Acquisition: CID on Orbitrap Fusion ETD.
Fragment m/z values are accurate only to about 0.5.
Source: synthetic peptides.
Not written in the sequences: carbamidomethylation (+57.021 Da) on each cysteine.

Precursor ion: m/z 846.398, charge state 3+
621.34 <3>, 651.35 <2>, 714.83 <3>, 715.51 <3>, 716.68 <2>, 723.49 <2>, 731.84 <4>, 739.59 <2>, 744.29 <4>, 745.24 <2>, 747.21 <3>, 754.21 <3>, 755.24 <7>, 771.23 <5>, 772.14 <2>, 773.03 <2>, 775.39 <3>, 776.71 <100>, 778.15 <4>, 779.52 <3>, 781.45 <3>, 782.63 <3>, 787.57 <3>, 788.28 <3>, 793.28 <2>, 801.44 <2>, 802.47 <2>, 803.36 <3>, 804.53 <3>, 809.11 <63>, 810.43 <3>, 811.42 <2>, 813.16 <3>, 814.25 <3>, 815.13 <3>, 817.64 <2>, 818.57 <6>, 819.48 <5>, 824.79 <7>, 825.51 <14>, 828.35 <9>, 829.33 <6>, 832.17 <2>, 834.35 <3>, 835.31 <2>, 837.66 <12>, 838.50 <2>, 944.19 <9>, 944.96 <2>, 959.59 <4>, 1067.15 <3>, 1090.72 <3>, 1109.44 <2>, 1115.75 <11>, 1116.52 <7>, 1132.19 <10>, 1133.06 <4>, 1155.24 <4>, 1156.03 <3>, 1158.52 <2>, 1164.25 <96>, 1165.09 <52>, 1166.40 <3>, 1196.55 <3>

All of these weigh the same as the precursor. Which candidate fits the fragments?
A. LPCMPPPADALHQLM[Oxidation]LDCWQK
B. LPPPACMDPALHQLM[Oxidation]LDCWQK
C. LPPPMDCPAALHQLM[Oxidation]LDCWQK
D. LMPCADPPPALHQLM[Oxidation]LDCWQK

It is C, LPPPMDCPAALHQLM[Oxidation]LDCWQK. Totals of matched b and y ions: 10 for A, 11 for B, 14 for C and 8 for D.

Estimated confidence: 0.99
Ions assigned:
621.34 → y4
1109.44 → y8
944.19 → y15(2+)
1115.75 → y18(2+)
1164.25 → y19(2+)
776.71 → y19(3+)
809.11 → y20(3+)
651.35 → b6
1132.19 → b19(2+)